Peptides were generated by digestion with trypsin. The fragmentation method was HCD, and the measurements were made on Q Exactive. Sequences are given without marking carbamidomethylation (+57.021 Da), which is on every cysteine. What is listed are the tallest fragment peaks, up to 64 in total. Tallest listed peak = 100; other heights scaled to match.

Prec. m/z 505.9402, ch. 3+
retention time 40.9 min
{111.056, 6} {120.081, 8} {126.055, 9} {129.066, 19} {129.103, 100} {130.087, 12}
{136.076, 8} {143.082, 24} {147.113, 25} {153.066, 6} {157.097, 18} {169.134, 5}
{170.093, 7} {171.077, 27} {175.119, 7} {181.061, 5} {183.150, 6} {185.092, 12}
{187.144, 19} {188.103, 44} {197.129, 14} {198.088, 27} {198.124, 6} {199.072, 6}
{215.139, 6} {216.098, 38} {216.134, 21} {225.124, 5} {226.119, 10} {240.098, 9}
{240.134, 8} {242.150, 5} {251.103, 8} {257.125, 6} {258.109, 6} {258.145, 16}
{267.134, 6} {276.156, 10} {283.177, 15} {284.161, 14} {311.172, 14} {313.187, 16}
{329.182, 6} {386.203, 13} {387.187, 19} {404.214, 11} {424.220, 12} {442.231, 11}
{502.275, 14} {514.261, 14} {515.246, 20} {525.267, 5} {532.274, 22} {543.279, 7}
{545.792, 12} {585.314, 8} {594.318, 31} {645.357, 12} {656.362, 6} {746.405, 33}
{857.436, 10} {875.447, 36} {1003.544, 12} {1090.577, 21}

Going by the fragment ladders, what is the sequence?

Precursor neutral mass is 1514.799 Da (m/z 505.9402, charge state 3+).

y-ion ladder, read starting at the C-terminus, from H2O plus a proton (19.018):
y1 147.113: +128.095 = K
y2 276.156: +129.043 = E
y3 404.214: +128.058 = Q
y4 532.274: +128.060 = Q
y5 645.357: +113.083 = L/I
y6 746.405: +101.048 = T
y7 875.447: +129.042 = E
y8 1003.544: +128.097 = K
y9 1090.577: +87.033 = S
Mass difference, last y ion to MH+: 425.23 = an unassigned stretch

b series, read from the N-terminus, starting from a proton (1.007):
b2 216.098: +215.091 = possibly N + T, or Q + S
b3 329.182: +113.084 = L/I

Between the cleavages of b 329.182 and y 1090.577, by the precursor mass: 97.05 = P

Combined: [215.091 Da]LPSKETLQQEK. These steps give only the mass of each gap. Any L could be I.

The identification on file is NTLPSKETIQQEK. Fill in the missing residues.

NT weighs 215.091, for the gap of 215.091.
The whole peptide comes to 1514.794 Da, against 1514.799 measured.

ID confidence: 99%
Fragment assignments:
129.103,y(1)-H2O
130.087,y(1)-NH3
147.113,y(1)
157.097,internal PS-CO
185.092,internal PS
187.144,internal TL-CO
188.103,a(2)
197.129,internal TL-H2O
198.088,b(2)-H2O
198.124,internal SK-H2O
199.072,b(2)-NH3
215.139,internal TL
216.098,b(2)
216.134,internal SK
240.098,internal QE-H2O
242.150,internal IQ
257.125,internal QQ
258.109,internal QE
258.145,y(2)-H2O
276.156,y(2)
311.172,b(3)-H2O
313.187,internal PSK
329.182,b(3)
386.203,y(3)-H2O
387.187,y(3)-NH3
404.214,y(3)
442.231,internal PSKE
502.275,y(8)++
514.261,y(4)-H2O
515.246,y(4)-NH3
532.274,y(4)
543.279,internal PSKET
545.792,y(9)++
585.314,y(10)-H2O++
594.318,y(10)++
645.357,y(5)
656.362,internal PSKETI
746.405,y(6)
857.436,y(7)-H2O
875.447,y(7)
1003.544,y(8)
1090.577,y(9)